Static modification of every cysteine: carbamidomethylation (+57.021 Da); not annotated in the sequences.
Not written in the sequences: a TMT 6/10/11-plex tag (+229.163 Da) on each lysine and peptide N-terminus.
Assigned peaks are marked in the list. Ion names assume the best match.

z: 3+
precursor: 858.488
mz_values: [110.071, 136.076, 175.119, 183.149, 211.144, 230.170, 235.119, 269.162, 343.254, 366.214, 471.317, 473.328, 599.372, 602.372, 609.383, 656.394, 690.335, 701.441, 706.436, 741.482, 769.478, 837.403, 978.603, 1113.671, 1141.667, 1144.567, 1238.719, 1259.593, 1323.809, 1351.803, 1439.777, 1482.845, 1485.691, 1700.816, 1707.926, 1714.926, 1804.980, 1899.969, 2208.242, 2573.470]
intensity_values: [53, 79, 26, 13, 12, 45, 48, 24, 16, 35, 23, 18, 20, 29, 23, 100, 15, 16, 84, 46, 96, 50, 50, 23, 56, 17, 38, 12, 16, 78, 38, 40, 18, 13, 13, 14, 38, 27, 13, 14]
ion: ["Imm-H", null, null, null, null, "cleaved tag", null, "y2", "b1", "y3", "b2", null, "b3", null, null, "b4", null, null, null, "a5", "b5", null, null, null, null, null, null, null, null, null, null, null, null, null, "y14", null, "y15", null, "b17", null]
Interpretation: LQQGIPPSGPAGELKFEPHI (confidence 90%)
Chemical formula: C113[13C]8H191N27[15N]2O32
Calculated monoisotopic mass: 2572.4419 Da
Explained intensity: 38%
Backbone bonds with an ion: 8 of 19
Protein: Nucleobindin-2 (NUCB2, P80303)
Protein positions: 401-420
Measured neutral mass: 2572.442 Da
Order taken from the database: P7-E17, H19-I20

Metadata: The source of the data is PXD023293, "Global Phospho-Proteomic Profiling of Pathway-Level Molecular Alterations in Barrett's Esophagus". Species sampled: Homo sapiens. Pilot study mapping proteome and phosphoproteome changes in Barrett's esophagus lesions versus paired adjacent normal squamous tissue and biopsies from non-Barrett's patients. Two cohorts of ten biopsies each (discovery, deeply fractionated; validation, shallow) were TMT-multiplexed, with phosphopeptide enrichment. Sample details: material: esophageal biopsy; multiplexed: Barrett's esophagus, paired adjacent normal and non-Barrett's control biopsies. Proteins were cut into peptides with trypsin. The mass spectrometer used for acquisition was Q Exactive HF-X. The peak lists were processed by MaxQuant, which moves fragments of known charge to their 1+ m/z.